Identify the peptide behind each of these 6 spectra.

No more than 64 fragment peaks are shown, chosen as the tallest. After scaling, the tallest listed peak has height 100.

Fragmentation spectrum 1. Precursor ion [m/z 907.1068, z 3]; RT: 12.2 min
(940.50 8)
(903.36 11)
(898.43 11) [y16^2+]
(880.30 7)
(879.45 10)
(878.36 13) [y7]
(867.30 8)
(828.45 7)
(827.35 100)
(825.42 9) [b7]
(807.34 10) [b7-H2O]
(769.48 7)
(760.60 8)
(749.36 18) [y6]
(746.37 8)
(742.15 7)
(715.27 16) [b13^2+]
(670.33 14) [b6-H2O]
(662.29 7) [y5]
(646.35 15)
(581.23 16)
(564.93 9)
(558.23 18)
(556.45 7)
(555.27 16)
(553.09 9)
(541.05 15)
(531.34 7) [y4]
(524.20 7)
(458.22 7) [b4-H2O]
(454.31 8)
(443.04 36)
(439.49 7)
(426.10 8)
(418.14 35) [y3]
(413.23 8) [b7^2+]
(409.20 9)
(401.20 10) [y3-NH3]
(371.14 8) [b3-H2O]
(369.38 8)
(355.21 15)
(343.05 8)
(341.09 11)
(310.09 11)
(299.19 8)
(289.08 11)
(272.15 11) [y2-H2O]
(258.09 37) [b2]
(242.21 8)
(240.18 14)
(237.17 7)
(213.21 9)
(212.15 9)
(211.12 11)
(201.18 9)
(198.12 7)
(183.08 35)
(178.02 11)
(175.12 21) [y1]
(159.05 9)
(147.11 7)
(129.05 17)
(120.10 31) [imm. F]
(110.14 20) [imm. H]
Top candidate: EQMSLVHVGTEAFPISDESMIKDR [probable, 90%]
Modified residues: none; Explained intensity: 33%; Bonds covered: 10 of 23; Measured neutral mass: 2718.299 Da; Residues whose order the peaks leave open: E1-Q2, M3-H7, G9-F13, P14-D17, K22-D23

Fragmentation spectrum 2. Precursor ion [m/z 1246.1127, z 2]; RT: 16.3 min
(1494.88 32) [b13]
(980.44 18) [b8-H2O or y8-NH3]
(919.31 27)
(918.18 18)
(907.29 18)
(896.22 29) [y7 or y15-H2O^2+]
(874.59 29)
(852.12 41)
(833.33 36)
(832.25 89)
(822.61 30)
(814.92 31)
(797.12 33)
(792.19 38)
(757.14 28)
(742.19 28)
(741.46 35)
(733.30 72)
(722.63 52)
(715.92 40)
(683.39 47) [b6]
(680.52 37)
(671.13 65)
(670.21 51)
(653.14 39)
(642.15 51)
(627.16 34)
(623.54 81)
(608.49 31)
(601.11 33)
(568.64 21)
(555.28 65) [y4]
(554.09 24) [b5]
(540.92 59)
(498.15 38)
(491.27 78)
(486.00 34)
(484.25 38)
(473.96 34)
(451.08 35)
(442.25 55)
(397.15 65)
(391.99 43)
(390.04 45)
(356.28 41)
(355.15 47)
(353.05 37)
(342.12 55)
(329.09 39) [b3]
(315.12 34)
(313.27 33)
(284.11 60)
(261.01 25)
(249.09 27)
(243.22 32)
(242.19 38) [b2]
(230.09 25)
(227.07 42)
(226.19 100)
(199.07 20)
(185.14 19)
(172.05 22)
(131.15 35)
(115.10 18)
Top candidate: IQSPQEWEAIQALTVLETC[Carbamidomethyl]M[Oxidation]K [probable, 90%]
Modified residues: carbamidomethylation on C19 and oxidation on M20; Explained intensity: 11%; Bonds covered: 6 of 20; Measured neutral mass: 2490.211 Da; Residues whose order the peaks leave open: I1-Q2, P4-Q5, W7-L13, T14-E17, T18-K21

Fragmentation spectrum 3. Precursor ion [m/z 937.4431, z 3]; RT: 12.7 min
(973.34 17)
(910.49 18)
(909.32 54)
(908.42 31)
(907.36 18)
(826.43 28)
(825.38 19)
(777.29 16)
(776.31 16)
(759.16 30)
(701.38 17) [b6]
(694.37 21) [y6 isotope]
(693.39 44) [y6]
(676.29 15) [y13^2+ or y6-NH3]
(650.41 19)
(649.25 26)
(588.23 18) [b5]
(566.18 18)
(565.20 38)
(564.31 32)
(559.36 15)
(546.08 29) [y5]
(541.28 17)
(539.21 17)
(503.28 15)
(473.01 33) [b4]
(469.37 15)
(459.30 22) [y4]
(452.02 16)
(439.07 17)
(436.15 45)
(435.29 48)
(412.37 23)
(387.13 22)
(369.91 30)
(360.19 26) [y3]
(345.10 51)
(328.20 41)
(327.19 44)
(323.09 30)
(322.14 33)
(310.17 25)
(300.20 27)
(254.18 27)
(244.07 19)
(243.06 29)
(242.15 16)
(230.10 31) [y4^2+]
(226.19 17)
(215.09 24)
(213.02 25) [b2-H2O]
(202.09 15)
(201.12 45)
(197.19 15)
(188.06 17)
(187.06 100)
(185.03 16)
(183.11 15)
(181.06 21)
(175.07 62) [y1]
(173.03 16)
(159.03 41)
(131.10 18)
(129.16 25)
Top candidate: ETIEDLPGKMDTELAESGSNFSVGQR [probable, 90%]
Modified residues: none; Explained intensity: 20%; Bonds covered: 8 of 25; Measured neutral mass: 2809.307 Da; Residues whose order the peaks leave open: E1-E4, P7-N20, G24-Q25

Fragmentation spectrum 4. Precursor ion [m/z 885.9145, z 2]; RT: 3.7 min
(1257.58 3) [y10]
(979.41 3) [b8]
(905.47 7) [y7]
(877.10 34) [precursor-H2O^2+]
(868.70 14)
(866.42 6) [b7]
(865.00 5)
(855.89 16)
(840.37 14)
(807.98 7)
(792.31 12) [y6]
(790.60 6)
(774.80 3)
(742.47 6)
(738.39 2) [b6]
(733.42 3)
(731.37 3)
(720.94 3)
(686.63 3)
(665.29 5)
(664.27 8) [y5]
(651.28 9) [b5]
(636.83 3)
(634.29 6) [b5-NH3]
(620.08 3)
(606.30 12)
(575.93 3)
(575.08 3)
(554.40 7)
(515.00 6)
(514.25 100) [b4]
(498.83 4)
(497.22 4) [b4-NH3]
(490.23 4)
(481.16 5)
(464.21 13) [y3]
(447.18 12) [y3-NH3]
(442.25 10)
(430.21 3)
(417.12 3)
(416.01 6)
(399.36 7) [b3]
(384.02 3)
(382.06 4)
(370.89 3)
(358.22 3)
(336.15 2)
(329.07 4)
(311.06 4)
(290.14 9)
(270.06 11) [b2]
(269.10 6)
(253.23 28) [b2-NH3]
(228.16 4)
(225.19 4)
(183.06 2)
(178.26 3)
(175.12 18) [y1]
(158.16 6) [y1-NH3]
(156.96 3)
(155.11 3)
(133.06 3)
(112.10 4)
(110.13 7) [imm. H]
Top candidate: LREDHSQLQAEC[Carbamidomethyl]ER [confident, 99%]
Modified residues: carbamidomethylation on C12; Explained intensity: 57%; Bonds covered: 10 of 13; Measured neutral mass: 1769.814 Da; Residues whose order the peaks leave open: L1-R2, A10-E11, C12-E13

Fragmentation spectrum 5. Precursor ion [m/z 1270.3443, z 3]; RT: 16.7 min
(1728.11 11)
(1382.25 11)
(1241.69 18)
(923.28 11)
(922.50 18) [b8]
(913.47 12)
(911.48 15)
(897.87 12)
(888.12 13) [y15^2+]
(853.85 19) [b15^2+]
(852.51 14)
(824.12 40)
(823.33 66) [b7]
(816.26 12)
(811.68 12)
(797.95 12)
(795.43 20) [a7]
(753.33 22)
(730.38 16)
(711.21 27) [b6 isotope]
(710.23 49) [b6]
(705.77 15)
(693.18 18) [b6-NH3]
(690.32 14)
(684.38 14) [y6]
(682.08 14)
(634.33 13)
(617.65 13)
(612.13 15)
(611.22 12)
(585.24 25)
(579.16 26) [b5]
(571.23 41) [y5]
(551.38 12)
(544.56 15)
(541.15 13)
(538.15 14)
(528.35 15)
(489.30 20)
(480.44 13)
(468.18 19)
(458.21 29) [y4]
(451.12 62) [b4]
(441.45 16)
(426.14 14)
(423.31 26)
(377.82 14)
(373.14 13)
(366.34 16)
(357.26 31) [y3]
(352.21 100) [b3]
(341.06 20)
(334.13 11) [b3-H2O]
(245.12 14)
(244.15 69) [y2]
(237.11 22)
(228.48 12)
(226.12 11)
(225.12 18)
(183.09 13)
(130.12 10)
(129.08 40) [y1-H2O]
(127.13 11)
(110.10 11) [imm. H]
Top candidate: VDHVQMIVLDEADKLLSQDFVQIMEDIILTLPK [probable, 90%]
Modified residues: none; Explained intensity: 49%; Bonds covered: 13 of 32; Measured neutral mass: 3808.011 Da; Residues whose order the peaks leave open: V1-H3, L9-L15, L16-Q18, D19-I27, P32-K33

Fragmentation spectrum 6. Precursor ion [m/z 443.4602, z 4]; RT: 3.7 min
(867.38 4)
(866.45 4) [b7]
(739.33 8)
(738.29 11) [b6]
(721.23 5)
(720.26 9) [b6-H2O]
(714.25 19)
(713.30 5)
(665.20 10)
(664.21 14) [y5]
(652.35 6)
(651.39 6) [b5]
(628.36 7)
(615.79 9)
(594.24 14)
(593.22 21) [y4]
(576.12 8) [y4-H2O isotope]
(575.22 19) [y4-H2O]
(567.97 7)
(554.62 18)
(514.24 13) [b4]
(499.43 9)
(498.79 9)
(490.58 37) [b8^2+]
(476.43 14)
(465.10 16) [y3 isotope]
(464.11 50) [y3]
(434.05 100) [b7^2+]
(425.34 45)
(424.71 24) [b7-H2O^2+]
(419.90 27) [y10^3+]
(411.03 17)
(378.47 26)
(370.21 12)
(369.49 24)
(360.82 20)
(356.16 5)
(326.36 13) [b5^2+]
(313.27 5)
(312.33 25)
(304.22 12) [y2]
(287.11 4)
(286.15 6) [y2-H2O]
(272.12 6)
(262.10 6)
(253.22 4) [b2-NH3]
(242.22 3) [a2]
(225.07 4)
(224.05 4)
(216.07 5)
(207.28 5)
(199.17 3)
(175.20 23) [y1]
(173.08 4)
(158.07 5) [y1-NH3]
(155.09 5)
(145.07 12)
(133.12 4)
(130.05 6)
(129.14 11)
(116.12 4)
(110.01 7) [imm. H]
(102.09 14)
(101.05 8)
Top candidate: LREDHSQLQAEC[Carbamidomethyl]ER [confident, 99%]
Modified residues: carbamidomethylation on C12; Explained intensity: 50%; Bonds covered: 10 of 13; Measured neutral mass: 1769.812 Da; Residues whose order the peaks leave open: L1-D4

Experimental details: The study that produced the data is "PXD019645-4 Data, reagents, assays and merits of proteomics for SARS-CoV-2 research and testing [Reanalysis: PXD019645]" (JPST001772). Cell lysates digested, fractionated, analysed by LC-MS/MS on an Orbitrap Fusion Lumos. Digestion: trypsin. Measurements were performed with Orbitrap Fusion Lumos as the instrument. Fragment masses are of low resolution, good to about 0.5 m/z.